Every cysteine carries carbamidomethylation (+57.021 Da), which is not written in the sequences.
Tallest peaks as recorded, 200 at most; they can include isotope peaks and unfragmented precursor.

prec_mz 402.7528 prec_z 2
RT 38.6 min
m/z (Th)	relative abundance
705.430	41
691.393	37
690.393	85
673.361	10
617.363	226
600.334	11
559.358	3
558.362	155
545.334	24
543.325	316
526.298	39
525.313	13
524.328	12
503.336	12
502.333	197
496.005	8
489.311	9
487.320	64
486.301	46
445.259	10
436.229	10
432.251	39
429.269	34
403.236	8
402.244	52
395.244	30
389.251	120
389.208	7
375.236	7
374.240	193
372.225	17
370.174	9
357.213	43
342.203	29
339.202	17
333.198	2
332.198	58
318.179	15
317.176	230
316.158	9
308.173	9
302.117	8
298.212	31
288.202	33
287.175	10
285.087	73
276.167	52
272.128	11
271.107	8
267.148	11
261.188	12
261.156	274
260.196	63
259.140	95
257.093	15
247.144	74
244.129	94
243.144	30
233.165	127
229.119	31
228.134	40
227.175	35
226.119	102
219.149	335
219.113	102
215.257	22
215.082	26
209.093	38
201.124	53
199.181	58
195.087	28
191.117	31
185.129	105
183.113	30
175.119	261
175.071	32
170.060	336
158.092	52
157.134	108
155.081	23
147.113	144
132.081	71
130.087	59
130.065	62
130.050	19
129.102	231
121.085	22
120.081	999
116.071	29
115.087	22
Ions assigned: 120.081: imm. F; 121.085: imm. F iso1; 129.102: y1-18; 130.087: y1-17; 147.113: y1; 219.149: a2; 243.144: y2-18; 244.129: y2-17; 247.144: b2; 261.156: y2; 298.212: AIL internal; 332.198: FAI internal; 333.198: FAI internal iso1; 357.213: y3-17; 374.240: y3; 487.320: y4; 558.362: y5; 705.430: y6
Leading candidate: VFAILNK, probability 99%
Calculated mass: 803.4905 Da
Precursor mass error: +0.6 ppm
Bonds covered: 6 of 6
Protein's organism: Mus musculus
Measured neutral mass: 803.491 Da

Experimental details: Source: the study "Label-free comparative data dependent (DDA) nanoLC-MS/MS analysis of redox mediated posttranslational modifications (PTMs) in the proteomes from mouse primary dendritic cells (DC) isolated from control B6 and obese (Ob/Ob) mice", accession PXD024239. This one is from Mus musculus. The digest was prepared with trypsin. Instrument of acquisition: Q Exactive HF.